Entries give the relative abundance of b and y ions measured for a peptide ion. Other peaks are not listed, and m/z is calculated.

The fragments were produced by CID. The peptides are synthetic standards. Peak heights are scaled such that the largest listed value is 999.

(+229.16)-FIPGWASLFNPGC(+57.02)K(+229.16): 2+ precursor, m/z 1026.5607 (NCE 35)
376.276;80 y1
377.239;340 b1
490.323;569 b2
532.792;10 y7(2+)
536.306;40 y2
587.375;10 b3
593.328;30 y3
611.826;20 y9(2+)
644.397;60 b4
690.381;689 y4
781.903;140 y12(2+)
804.424;290 y5
830.476;130 b5
838.445;90 y13(2+)
901.513;150 b6
951.492;270 y6
988.545;90 b7
1064.576;90 y7
1101.629;90 b8
1151.608;220 y8
1222.645;200 y9
1248.698;160 b9
1362.741;260 b10
1408.724;40 y10
1465.746;60 y11
1516.815;10 b12
1562.799;999 y12
1675.883;60 y13
1676.846;70 b13

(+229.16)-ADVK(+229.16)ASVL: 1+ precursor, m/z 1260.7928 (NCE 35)
416.234;120 b2
515.303;70 b3
746.497;170 y5
845.566;649 y6
872.561;719 b4
943.598;639 b5
960.593;170 y7
1030.630;659 b6
1129.698;999 b7

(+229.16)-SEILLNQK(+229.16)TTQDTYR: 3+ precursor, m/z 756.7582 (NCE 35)
317.202;60 b1
338.182;40 y2
439.230;939 y3
446.245;260 b2
554.257;60 y4
559.329;220 b3
621.338;80 y8(2+)
672.413;300 b4
682.315;40 y5
685.367;120 y9(2+)
692.932;340 b8(2+)
742.389;480 y10(2+)
743.456;120 b9(2+)
783.363;80 y6
785.497;240 b5
793.980;80 b10(2+)
798.931;80 y11(2+)
855.473;160 y12(2+)
858.009;100 b11(2+)
884.411;140 y7
899.540;100 b6
912.015;320 y13(2+)
915.522;999 b12(2+)
966.046;80 b13(2+)
976.536;140 y14(2+)
1027.599;60 b7
1047.578;500 b14(2+)
1241.669;20 y8
1384.856;20 b8
1483.770;20 y10

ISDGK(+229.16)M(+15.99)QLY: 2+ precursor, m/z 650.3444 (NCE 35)
295.165;40 y2
316.150;20 b3
365.718;10 b5(2+)
373.172;10 b4
423.224;30 y3
439.236;20 b6(2+)
492.773;50 y6(2+)
503.265;490 b7(2+)
550.286;529 y7(2+)
559.807;999 b8(2+)
570.259;60 y4
593.802;210 y8(2+)
730.430;110 b5
877.465;100 b6
927.517;20 y5
984.539;60 y6
1005.524;80 b7
1099.566;30 y7

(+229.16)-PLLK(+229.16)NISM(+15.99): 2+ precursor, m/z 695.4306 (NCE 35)
253.085;30 y2
366.169;30 y3
440.307;170 b2
455.828;230 b4(2+)
480.212;10 y4
512.850;500 b5(2+)
532.323;30 y7(2+)
553.391;210 b3
569.392;949 b6(2+)
612.908;999 b7(2+)
837.470;140 y5
910.649;80 b4
950.554;140 y6
1024.692;30 b5
1063.638;30 y7
1137.776;40 b6
1224.808;40 b7

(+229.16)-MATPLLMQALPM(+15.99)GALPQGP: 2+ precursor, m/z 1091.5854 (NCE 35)
398.203;220 y4
511.287;60 y5
533.295;40 b3
639.346;10 y7
743.432;20 b5
856.516;40 b6
883.434;999 y9
987.557;90 b7
996.518;160 y10
1067.555;40 y11
1115.615;40 b8
1186.653;150 b9
1195.614;40 y12
1299.737;969 b10
1326.654;30 y13
1439.739;20 y14
1543.825;30 b12
1649.875;30 y16
1671.883;80 b14
1784.967;509 b15

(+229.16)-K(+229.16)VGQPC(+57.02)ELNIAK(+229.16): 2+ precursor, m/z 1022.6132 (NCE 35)
376.276;340 y1
447.313;190 y2
560.397;110 y3
564.834;30 b6(2+)
587.428;589 b1
629.355;30 b7(2+)
674.440;150 y4
685.897;120 b8(2+)
686.497;230 b2
742.918;220 b9(2+)
743.518;310 b3
787.524;240 y5
799.460;90 b10(2+)
834.979;270 b11(2+)
871.577;999 b4
916.567;80 y6
968.629;240 b5
1076.597;30 y7
1128.660;20 b6
1173.650;899 y8
1257.703;220 b7
1301.708;90 y9
1358.730;629 y10
1370.787;240 b8
1457.798;440 y11
1484.830;230 b9
1597.914;270 b10
1668.951;390 b11

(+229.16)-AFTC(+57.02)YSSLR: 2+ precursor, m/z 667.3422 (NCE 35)
231.637;58 y4(2+)
288.203;77 y2
301.207;596 b1
313.169;38 y5(2+)
375.235;115 y3
393.184;38 y6(2+)
448.276;423 b2
462.267;154 y4
517.242;19 y8(2+)
549.323;327 b3
625.330;327 y5
709.354;749 b4
785.361;327 y6
872.417;577 b5
886.409;788 y7
959.449;922 b6
1033.477;999 y8
1046.481;653 b7
1159.566;519 b8

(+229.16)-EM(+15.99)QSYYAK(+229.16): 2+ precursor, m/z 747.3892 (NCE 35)
359.213;843 b1
376.276;791 y1
387.223;31 y4(2+)
447.313;801 y2
506.248;135 b2
568.286;10 y7(2+)
610.376;999 y3
634.307;239 b3
721.339;187 b4
773.440;656 y4
860.472;884 y5
884.402;323 b5
988.530;448 y6
1047.465;406 b6
1118.503;406 b7
1135.566;333 y7

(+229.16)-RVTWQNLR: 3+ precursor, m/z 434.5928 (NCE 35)
175.119;150 y1
193.639;70 b1(2+)
243.174;20 b2(2+)
288.203;60 y2
293.697;40 b3(2+)
358.696;20 y5(2+)
386.271;80 b1
402.246;260 y3
409.219;80 y6(2+)
450.766;250 b5(2+)
485.340;40 b2
507.788;999 b6(2+)
530.305;310 y4
564.330;270 b7(2+)
586.387;40 b3
716.384;100 y5
817.432;30 y6
900.525;10 b5
916.500;20 y7
1014.568;30 b6

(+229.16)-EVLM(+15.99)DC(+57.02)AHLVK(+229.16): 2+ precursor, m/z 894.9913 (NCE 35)
359.213;320 b1
376.276;819 y1
458.281;270 b2
475.344;430 y2
536.295;10 y7(2+)
571.365;310 b3
588.428;420 y3
601.281;80 b8(2+)
609.812;20 y8(2+)
657.823;110 b9(2+)
666.354;50 y9(2+)
707.357;120 b10(2+)
715.888;160 y10(2+)
718.401;120 b4
725.487;420 y4
796.524;170 y5
833.428;649 b5
956.555;999 y6
993.458;100 b6
1064.495;200 b7
1071.582;250 y7
1201.554;280 b8
1218.617;160 y8
1314.638;340 b9
1331.701;180 y9
1413.707;579 b10
1430.770;180 y10

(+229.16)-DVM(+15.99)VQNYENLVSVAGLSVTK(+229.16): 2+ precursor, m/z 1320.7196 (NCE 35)
444.266;111 b2
477.323;166 y2
576.392;111 y3
591.301;111 b3
663.424;444 y4
690.369;111 b4
776.508;166 y5
818.428;111 b5
833.529;500 y6
904.567;777 y7
932.471;111 b6
1003.635;222 y8
1090.667;999 y9
1095.534;166 b7
1148.625;55 y19(2+)
1189.735;333 y10
1224.577;222 b8
1302.819;222 y11
1338.620;55 b9
1416.862;222 y12
1451.704;278 b10
1545.905;111 y13
1550.772;333 b11
1637.804;111 b12
1708.968;166 y14
1807.910;111 b14
1823.011;111 y15
1951.070;111 y16
1978.015;55 b16

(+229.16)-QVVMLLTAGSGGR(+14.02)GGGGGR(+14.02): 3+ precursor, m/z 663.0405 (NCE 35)
189.135;20 y1
303.178;20 y3
322.683;10 y7(2+)
351.194;20 y8(2+)
358.229;340 b1
360.199;40 y4
379.704;40 y9(2+)
417.220;80 y5
423.220;40 y10(2+)
451.731;50 y11(2+)
457.297;310 b2
474.242;290 y6
487.250;50 y12(2+)
537.774;160 y13(2+)
556.366;360 b3
594.316;230 y14(2+)
644.359;549 y7
650.858;440 y15(2+)
687.406;589 b4
701.380;40 y8
716.378;500 y16(2+)
757.440;190 b13(2+)
758.402;110 y9
765.912;739 y17(2+)
785.950;40 b14(2+)
800.490;519 b5
814.461;100 b15(2+)
815.446;999 y18(2+)
842.972;40 b16(2+)
845.434;40 y10
871.483;180 b17(2+)
899.993;360 b18(2+)
902.455;40 y11
913.574;200 b6
973.492;30 y12
1014.622;60 b7
1074.540;30 y13
1085.659;20 b8
1142.681;20 b9
1229.713;10 b10
1343.755;20 b12

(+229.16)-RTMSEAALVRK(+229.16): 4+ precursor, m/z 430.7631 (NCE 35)
188.642;64 y1(2+)
193.639;64 b1(2+)
244.163;42 b2(2+)
248.848;21 y4(3+)
266.692;21 y2(2+)
296.206;42 y6(3+)
309.683;42 b3(2+)
316.226;64 y3(2+)
339.220;85 y7(3+)
353.199;850 b4(2+)
368.231;64 y8(3+)
372.768;191 y4(2+)
376.276;659 y1
386.271;149 b1
408.287;425 y5(2+)
411.911;170 y9(3+)
417.721;446 b5(2+)
443.805;893 y6(2+)
448.925;553 b10(3+)
453.239;213 b6(2+)
487.319;42 b2
488.758;999 b7(2+)
508.327;553 y7(2+)
532.377;149 y2
545.300;978 b8(2+)
551.843;850 y8(2+)
594.834;106 b9(2+)
617.363;128 y9(2+)
618.359;106 b3
667.887;64 y10(2+)
705.392;42 b4
976.508;42 b7